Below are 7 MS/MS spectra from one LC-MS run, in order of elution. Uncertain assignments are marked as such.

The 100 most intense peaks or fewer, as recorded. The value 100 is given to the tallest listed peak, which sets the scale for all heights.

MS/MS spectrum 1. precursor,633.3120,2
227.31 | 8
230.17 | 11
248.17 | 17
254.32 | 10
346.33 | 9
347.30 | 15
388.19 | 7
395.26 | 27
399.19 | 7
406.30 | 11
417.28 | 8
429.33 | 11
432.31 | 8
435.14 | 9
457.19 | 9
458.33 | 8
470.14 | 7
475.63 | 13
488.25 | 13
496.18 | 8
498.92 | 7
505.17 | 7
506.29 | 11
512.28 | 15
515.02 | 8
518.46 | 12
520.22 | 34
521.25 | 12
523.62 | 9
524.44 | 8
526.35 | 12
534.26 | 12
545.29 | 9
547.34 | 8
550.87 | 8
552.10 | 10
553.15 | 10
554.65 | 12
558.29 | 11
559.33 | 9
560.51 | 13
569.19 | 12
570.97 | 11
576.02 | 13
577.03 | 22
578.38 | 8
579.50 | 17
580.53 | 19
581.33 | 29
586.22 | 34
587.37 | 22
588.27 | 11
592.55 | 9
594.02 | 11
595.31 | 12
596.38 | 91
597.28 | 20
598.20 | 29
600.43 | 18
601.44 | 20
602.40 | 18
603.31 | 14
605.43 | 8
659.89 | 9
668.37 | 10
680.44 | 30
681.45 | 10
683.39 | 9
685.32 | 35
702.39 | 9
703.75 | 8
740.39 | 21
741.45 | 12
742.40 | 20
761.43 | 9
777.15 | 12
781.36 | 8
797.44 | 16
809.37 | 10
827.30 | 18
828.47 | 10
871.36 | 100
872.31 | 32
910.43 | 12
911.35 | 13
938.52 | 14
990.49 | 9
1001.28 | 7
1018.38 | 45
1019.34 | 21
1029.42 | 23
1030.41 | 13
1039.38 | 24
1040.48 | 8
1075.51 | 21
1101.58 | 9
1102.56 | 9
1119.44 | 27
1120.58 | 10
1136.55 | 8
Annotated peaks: 248.17 = y2, 395.26 = y3, 581.33 = y5, 680.44 = y6, 809.37 = y7, 938.52 = y8, 457.19 = b3, 586.22 = b4, 685.32 = b5, 742.40 = b6, 871.36 = b7, 1018.38 = b8, 1119.44 = b9, 230.17 = y2-H2O, 506.29 = y4-H2O, 569.19 = b4-NH3, 1001.28 = b8-NH3, 558.29 = a4, 681.45 = y6 isotope, 872.31 = b7 isotope, 1019.34 = b8 isotope, 1120.58 = b9 isotope
Assignment: (cam)-NREEVGEFTK
Confidence: 65%
Other candidates: NRE(cam)EVGEFTK 10%
Localization is not certain.

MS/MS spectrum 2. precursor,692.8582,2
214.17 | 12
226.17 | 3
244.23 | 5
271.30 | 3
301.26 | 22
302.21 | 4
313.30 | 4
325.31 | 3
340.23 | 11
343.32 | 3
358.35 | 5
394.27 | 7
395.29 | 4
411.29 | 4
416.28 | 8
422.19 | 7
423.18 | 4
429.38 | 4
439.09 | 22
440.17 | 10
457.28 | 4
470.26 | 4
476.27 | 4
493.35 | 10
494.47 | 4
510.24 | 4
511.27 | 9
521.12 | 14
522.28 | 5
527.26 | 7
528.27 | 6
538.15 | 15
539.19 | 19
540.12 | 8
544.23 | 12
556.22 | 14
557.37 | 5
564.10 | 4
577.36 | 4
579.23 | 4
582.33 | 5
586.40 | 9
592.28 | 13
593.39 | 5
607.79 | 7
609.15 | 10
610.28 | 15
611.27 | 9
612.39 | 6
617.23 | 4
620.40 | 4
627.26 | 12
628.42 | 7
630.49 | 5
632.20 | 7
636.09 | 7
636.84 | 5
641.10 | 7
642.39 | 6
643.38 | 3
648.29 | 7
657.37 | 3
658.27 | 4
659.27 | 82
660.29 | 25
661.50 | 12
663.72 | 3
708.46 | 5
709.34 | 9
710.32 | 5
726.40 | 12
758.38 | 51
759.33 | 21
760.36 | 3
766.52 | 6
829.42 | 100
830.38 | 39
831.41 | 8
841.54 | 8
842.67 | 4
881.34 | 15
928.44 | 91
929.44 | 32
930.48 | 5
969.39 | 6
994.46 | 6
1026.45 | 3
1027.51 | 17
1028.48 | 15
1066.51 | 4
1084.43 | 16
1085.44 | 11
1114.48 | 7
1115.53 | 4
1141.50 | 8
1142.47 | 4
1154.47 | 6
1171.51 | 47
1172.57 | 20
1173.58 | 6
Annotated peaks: 244.23 = y2, 416.28 = y3, 544.23 = y4, 659.27 = y5, 758.38 = y6, 829.42 = y7, 928.44 = y8, 1027.51 = y9, 1114.48 = y10, 1171.51 = y11, 586.40 = y11++, 214.17 = b2, 457.28 = b5, 556.22 = b6, 627.26 = b7, 726.40 = b8, 841.54 = b9, 969.39 = b10, 1141.50 = b11, 226.17 = y2-H2O, 527.26 = y4-NH3, 340.23 = b4-H2O, 539.19 = b6-NH3, 610.28 = b7-NH3, 708.46 = b8-H2O, 709.34 = b8-NH3, 540.12 = b6-NH3 isotope, 557.37 = b6 isotope, 628.42 = b7 isotope, 660.29 = y5 isotope, 710.32 = b8-NH3 isotope, 759.33 = y6 isotope, 830.38 = y7 isotope, 842.67 = b9 isotope, 929.44 = y8 isotope, 1115.53 = y10 isotope, 1142.47 = b11 isotope, 1172.57 = y11 isotope
Assignment: NVGSVVAVDQD(cam)PK
Confidence: 70%

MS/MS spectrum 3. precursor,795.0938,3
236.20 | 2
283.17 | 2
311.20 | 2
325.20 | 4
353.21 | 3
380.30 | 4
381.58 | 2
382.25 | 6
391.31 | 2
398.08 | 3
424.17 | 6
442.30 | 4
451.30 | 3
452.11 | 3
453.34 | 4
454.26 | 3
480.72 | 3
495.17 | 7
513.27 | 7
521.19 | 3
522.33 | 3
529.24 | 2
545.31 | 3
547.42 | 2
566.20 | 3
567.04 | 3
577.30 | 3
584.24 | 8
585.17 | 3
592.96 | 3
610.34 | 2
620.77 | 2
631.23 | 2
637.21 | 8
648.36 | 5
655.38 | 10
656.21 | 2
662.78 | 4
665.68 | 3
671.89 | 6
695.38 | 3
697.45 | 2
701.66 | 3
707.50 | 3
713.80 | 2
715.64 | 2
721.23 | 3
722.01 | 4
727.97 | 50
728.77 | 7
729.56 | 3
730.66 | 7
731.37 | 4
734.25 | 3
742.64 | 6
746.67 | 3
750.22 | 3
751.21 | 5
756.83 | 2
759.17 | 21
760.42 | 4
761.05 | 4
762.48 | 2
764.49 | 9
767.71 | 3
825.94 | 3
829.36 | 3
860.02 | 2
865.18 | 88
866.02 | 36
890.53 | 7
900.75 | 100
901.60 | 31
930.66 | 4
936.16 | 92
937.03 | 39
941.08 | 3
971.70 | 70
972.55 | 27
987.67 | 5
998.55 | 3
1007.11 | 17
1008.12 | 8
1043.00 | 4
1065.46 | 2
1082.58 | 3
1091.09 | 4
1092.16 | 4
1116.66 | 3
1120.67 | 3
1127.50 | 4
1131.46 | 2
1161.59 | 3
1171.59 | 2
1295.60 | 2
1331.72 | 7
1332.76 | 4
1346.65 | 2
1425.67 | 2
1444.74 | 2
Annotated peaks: no assignments
Assignment: not identified

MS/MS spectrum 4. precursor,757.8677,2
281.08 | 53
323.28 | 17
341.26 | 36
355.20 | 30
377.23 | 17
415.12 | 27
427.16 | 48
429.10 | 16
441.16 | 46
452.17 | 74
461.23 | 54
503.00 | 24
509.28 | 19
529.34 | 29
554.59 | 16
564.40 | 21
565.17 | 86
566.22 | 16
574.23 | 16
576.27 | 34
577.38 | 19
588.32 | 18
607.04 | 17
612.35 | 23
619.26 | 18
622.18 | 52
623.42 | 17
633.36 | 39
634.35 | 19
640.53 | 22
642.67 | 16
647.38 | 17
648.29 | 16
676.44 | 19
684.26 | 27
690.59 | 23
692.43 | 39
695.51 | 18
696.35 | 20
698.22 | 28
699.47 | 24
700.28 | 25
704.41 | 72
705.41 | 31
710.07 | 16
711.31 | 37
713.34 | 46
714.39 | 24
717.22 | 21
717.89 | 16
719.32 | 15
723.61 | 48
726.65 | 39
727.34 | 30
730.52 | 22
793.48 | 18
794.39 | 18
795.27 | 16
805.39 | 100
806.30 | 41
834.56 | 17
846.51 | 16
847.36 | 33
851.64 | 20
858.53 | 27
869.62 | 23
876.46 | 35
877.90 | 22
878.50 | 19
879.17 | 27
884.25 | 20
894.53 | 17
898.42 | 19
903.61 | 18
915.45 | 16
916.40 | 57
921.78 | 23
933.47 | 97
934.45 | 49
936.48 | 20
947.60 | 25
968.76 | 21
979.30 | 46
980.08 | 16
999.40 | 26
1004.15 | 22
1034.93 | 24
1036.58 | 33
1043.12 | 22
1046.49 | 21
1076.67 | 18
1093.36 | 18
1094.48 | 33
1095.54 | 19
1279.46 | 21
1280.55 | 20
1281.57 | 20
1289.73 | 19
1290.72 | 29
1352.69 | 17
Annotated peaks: 461.23 = y4, 633.36 = y5, 704.41 = y6, 805.39 = y7, 933.47 = y8, 1046.49 = y9, 1289.73 = y11, 341.26 = b3, 915.45 = y8-H2O, 452.17 = b4-NH3, 564.40 = b5-H2O, 793.48 = b7-H2O, 794.39 = b7-NH3, 634.35 = y5 isotope, 705.41 = y6 isotope, 806.30 = y7 isotope, 934.45 = y8 isotope
Assignment: QPDQLQTAD(cam)GWAK
Confidence: 75%

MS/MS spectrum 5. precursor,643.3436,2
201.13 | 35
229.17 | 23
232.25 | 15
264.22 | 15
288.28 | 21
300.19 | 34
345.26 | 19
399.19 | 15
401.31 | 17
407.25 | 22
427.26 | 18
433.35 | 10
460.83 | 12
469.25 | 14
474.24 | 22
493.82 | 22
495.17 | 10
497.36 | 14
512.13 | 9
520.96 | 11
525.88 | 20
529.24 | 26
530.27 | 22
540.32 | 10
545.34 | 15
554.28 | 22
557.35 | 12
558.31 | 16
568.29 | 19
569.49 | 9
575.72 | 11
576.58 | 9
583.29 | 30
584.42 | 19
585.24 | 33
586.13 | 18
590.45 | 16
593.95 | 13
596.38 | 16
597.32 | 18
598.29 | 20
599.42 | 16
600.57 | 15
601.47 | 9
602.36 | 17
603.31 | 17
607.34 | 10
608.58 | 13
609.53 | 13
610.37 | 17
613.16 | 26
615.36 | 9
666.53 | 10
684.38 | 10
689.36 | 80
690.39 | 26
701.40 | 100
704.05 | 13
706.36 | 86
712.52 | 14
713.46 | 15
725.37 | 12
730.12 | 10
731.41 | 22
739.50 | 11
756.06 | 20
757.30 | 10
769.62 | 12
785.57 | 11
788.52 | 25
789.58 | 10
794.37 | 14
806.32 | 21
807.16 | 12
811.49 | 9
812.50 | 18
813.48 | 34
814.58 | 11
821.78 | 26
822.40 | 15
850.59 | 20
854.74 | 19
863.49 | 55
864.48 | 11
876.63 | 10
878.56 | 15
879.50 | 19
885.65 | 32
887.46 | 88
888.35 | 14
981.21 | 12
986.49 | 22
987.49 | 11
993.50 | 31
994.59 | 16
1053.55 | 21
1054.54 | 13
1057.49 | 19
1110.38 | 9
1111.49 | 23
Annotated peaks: 288.28 = y2, 401.31 = y3, 701.40 = y6, 887.46 = y7, 986.49 = y8, 1057.49 = y9, 229.17 = b2, 300.19 = b3, 399.19 = b4, 585.24 = b5, 1111.49 = b10, 684.38 = y6-NH3, 201.13 = a2, 888.35 = y7 isotope, 987.49 = y8 isotope
Assignment: DLAVE(cam)GNEIIR
Confidence: 75%

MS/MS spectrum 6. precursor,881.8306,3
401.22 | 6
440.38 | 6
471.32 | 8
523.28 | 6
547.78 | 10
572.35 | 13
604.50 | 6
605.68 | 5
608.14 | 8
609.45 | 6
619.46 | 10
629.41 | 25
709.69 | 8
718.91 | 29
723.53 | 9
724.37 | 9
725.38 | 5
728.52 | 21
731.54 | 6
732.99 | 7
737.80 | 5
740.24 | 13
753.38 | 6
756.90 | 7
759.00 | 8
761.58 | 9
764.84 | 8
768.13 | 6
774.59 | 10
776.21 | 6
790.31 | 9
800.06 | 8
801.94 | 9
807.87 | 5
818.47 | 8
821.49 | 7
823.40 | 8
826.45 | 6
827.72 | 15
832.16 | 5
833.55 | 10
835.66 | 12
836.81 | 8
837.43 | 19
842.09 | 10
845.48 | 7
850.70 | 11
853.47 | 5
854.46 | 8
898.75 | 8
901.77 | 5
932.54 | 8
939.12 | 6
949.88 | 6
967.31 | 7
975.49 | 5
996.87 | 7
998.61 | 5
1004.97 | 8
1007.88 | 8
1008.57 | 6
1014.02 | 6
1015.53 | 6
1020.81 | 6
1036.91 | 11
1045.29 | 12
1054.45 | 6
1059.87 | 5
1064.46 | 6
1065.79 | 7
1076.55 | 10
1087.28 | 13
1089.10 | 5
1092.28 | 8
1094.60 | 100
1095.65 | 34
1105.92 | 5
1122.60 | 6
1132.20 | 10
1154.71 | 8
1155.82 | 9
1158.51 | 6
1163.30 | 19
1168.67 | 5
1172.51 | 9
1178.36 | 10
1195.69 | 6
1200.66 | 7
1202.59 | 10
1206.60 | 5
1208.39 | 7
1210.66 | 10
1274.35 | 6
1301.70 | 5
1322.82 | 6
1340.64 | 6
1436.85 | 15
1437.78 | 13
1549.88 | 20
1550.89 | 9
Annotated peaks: 471.32 = y5, 572.35 = y6, 629.41 = y7, 728.52 = y8, 898.75 = y10, 1094.60 = y12, 547.78 = y12++, 604.50 = y13++, 1322.82 = y14, 619.46 = b5, 845.48 = b7, 932.54 = b8, 1436.85 = b12, 1549.88 = b13, 1036.91 = b19++, 1087.28 = b20++, 1172.51 = b22++, 1163.30 = b22-H2O++, 718.91 = b12++ or y15++, 1095.65 = y12 isotope, 1437.78 = b12 isotope, 1550.89 = b13 isotope
Assignment: ILTYKPESFELDIPVAVVGTGLGPK
Confidence: 99%
Calculated mass: 2642.4571 Da
Bonds covered: 12 of 24
Order not shown by the fragments: I1-K5, P6-E7, F9-L11, P14-V15, A16-V17, G21-L22, G23-K25

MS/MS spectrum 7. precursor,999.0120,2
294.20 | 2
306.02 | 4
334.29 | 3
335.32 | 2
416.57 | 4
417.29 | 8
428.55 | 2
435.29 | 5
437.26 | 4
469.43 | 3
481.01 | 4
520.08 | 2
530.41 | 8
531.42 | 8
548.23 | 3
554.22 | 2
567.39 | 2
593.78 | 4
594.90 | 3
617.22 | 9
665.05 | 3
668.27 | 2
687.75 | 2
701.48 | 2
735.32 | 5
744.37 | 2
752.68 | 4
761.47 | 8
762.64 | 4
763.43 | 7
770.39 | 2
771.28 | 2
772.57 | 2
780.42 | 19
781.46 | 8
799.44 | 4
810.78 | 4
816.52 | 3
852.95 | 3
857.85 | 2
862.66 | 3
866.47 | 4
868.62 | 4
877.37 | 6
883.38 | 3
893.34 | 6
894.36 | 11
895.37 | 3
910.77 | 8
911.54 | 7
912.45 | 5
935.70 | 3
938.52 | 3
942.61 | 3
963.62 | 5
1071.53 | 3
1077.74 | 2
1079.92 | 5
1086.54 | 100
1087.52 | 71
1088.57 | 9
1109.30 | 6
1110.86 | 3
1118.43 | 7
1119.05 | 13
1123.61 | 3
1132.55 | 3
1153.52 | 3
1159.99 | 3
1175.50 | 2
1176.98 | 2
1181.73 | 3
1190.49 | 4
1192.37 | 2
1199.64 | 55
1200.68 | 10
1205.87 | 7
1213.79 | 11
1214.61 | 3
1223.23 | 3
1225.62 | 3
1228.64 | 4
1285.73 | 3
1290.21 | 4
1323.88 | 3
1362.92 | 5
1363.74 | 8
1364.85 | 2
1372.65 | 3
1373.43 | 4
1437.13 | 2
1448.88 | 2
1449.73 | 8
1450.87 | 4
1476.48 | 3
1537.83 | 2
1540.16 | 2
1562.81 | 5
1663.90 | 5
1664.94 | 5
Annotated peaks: 761.47 = y7, 1086.54 = y10, 1199.64 = y11, 1449.73 = y13, 1562.81 = y14, 1663.90 = y15, 435.29 = b3, 548.23 = b4, 1123.61 = b9, 1537.83 = b13, 744.37 = y7-NH3, 417.29 = b3-H2O, 530.41 = b4-H2O, 617.22 = b5-H2O, 780.42 = b6-H2O, 893.34 = b7-H2O, 894.36 = b7-NH3, 770.39 = a6, 883.38 = a7, 762.64 = y7 isotope, 781.46 = b6-H2O isotope, 895.37 = b7-NH3 isotope, 1087.52 = y10 isotope, 1200.68 = y11 isotope, 1450.87 = y13 isotope, 1664.94 = y15 isotope
Assignment: FE(cam)TLSYLPDLSDVELAK
Confidence: 45%
Other candidates: (cam)-FETLSYLPDLSDVELAK 30%
Localization is not certain.

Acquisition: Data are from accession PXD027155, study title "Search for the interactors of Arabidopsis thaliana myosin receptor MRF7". Species of origin: Arabidopsis thaliana. Sample conditions: strain: Col-0; material: whole seedlings; genotype: wild type; treatment: GFP-Trap pull-down; time: 2 weeks; medium: half-strength MS agar; extract: GFP-Trap co-immunoprecipitate, in-gel trypsin digest. Proteins were proteolysed with trypsin. Data were collected with CID fragmentation on LTQ Orbitrap Velos. Low-resolution MS/MS; allow 0.5 m/z on fragment masses.